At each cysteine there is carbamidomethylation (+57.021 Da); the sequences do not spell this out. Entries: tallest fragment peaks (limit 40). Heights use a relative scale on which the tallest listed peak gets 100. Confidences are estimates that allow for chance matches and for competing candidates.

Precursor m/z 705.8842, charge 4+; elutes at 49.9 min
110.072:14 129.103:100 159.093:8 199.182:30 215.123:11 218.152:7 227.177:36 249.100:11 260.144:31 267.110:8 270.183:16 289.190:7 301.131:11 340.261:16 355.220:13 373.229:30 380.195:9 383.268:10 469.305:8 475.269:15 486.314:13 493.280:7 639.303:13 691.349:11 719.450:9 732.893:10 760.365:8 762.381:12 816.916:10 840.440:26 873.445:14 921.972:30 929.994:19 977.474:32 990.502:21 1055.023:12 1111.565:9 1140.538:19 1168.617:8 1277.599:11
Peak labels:
b(2): 260.144
y(15)²⁺: 921.972
b(3): 373.229
y(14)²⁺: 840.440
y(16)²⁺: 990.502
int LII: 340.261
imm(H): 110.072
b(3)-H2O: 355.220
b(4): 486.314
y(17)²⁺: 1055.023
y(12)²⁺: 732.893
y(18)²⁺: 1111.565
int LEH: 380.195
imm(W): 159.093
int IILE: 469.305
int ILEH: 493.280
Candidates:
1. MKLIILEHYSQASEWAAKYIRNR: 0.90
Explained intensity: 38% | Protein's organism: Homo sapiens | Neutral mass: 2819.508 Da

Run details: The sample comes from Homo sapiens. Protease for the digest: trypsin. Precursors were fragmented using HCD.